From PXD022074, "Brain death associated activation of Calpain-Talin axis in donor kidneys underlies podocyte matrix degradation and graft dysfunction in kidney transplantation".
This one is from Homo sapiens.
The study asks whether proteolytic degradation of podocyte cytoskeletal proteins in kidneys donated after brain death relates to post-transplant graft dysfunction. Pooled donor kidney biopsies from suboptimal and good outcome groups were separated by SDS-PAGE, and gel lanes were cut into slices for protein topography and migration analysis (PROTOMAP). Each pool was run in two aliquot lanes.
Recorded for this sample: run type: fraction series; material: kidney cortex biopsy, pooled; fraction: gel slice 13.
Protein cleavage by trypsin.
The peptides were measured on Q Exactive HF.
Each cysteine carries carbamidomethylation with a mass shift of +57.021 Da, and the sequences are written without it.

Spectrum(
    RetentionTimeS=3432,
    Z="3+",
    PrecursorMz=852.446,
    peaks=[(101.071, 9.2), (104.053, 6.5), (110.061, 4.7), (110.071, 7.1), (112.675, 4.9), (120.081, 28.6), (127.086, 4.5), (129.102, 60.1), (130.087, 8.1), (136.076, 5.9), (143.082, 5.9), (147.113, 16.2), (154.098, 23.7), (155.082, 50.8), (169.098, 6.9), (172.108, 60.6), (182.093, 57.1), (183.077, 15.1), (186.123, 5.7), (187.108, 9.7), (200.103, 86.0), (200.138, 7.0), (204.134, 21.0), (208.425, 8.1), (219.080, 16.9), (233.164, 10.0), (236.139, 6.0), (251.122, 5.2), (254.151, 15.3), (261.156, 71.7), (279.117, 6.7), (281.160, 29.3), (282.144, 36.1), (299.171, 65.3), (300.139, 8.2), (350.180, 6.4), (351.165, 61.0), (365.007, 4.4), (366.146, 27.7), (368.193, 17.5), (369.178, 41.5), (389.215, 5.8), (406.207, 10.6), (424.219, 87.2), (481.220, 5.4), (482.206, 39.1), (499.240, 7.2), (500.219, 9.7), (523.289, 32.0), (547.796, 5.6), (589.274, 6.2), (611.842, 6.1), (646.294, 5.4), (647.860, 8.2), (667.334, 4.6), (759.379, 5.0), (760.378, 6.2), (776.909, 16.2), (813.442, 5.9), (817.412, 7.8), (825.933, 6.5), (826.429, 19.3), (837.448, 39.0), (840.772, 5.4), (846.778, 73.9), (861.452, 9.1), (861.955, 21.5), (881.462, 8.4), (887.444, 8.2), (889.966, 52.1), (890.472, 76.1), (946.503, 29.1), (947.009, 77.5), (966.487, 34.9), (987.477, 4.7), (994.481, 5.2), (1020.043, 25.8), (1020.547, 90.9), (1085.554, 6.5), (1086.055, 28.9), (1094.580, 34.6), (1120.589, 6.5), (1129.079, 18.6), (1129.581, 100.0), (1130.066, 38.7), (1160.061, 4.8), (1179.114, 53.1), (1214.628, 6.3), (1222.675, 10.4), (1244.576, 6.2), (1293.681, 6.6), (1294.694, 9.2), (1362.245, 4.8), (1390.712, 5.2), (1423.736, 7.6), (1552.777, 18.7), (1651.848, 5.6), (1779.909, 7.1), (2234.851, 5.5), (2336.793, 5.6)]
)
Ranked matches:
1) QAVSMFLGAVEEAKKEGGTVVYGGK (near certain)
Chemical formula: C113H183N29O36S
Theoretical neutral mass: 2554.3101 Da
Explained intensity: 61%
Organism: Homo sapiens
Residues whose order the peaks leave open: Q1-A2, V10-A13, G17-V20
Annotated peaks: 147.113 [y1], 204.134 [y2], 261.156 [y3], 424.219 [y4], 523.289 [y5], 837.448 [y9], 966.487 [y10], 1094.580 [y11], 547.796 [y11++], 1222.675 [y12], 611.842 [y12++], 825.933 [y16++], 861.452 [y17++], 889.966 [y18++], 946.503 [y19++], 1020.043 [y20++], 1085.554 [y21++], 1129.079 [y22++], 200.103 [b2], 299.171 [b3], 129.102 [y1-H2O], 130.087 [y1-NH3], 186.123 [y2-H2O], 187.108 [y2-NH3], 406.207 [y4-H2O], 881.462 [y18-NH3++], 182.093 [b2-H2O], 183.077 [b2-NH3], 281.160 [b3-H2O], 282.144 [b3-NH3], 368.193 [b4-H2O], 369.178 [b4-NH3], 499.240 [b5-H2O], 500.219 [b5-NH3], 646.294 [b6-H2O], 759.379 [b7-H2O], 760.378 [b7-NH3], 887.444 [b9-H2O], 101.071 [a1], 172.108 [a2], 846.778 [p-NH3+++], 200.138 [internal-AK], 219.080 [internal-SM], 251.122 [internal-MF-CO], 279.117 [internal-MF], 366.146 [internal-SMF], 389.215 [internal-FLGA], 104.053 [imm M], 120.081 [imm F], 136.076 [imm Y], 890.472 [y18++ isotope]